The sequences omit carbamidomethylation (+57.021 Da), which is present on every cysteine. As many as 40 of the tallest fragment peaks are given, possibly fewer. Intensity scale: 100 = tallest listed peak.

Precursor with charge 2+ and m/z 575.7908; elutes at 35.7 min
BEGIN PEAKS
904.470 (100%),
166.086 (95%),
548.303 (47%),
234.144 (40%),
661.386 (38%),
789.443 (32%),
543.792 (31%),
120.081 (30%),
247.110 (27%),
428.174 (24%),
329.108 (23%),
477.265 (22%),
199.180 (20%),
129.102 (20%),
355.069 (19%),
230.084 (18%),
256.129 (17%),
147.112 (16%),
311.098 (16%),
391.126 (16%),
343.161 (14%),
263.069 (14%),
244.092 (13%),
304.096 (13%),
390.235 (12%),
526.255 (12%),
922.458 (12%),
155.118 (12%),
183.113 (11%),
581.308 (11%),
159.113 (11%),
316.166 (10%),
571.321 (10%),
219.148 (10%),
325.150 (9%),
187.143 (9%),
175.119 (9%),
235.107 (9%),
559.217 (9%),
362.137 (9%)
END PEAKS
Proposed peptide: VM(ox)DGAIASGVSK
Certainty: confident
Modified residues: oxidation on M2
Elemental formula: C47H83N13O18S
Theoretical neutral mass: 1149.5700 Da
Precursor mass error: -2.5 ppm
Intensity explained: 53%
Cleavages seen: 9 of 11
Source protein: WD repeat-containing protein 20 (WDR20, Q8TBZ3)
Protein positions: 449-460
Taxon: Homo sapiens
Explained peaks:
| m/z | ion |
|---|---|
| 147.112 | y1 |
| 234.144 | y2 |
| 390.235 | y4 |
| 477.265 | y5 |
| 548.303 | y6 |
| 661.386 | y7 |
| 789.443 | y9 |
| 904.470 | y10 |
| 526.255 | y11^2 |
| 247.110 | b2 |
| 362.137 | b3 |
| 129.102 | y1-H2O |
| 183.113 | b2-CH4SO |
| 543.792 | precursor-CH4SO^2 |
| 244.092 | internal DGA |
| 263.069 | internal M(ox)D |
| 391.126 | internal M(ox)DGA |

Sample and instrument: The sample under study is from Homo sapiens. Fragment ions were generated by HCD.